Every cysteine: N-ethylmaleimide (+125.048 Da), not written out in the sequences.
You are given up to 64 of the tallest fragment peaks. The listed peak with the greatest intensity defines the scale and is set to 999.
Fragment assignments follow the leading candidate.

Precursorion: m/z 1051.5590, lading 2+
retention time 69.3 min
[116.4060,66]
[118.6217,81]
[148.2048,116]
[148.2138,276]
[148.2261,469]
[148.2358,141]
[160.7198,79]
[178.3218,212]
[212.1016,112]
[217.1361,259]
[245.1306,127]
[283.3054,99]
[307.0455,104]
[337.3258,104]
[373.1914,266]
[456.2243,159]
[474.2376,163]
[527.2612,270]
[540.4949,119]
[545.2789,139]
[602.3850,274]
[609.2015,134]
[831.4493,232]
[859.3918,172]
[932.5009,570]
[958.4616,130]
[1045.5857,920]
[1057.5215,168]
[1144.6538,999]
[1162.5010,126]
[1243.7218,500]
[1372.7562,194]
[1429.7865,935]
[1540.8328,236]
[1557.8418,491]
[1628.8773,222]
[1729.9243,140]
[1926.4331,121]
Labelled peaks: 1144.6538 = y11, 1429.7865 = y14, 1045.5857 = y10, 932.5009 = y9, 1243.7218 = y12, 1557.8418 = y15, 602.3850 = y6, 527.2612 = b5-H2O, 373.1914 = b3, 217.1361 = a2, 831.4493 = y8, 1628.8773 = y16, 1372.7562 = y13, 859.3918 = b8, 1057.5215 = b10, 474.2376 = b4, 456.2243 = b4-H2O, 1729.9243 = y17, 958.4616 = b9, 245.1306 = b2
Match: MIQTAQGEVVITNDGATILK
Assignment confidence: high
Modifications: none
Calculated monoisotopic mass: 2101.1089 Da
Backbone bonds with an ion: 12 of 19
Neutral mass: 2101.103 Da

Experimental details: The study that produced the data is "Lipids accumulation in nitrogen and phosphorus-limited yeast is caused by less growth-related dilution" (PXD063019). Species listed for the study: Yarrowia lipolytica and Rhodotorula toruloides. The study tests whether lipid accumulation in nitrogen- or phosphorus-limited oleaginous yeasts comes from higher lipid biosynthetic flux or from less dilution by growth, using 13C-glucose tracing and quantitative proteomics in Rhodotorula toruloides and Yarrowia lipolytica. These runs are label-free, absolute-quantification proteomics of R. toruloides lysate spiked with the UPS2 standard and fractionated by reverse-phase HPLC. Sample details: strain: IFO0880; material: cells; method: label-free data-dependent acquisition, Orbitrap Fusion Lumos. The sample was digested using trypsin. The technique used to fragment the peptides was HCD.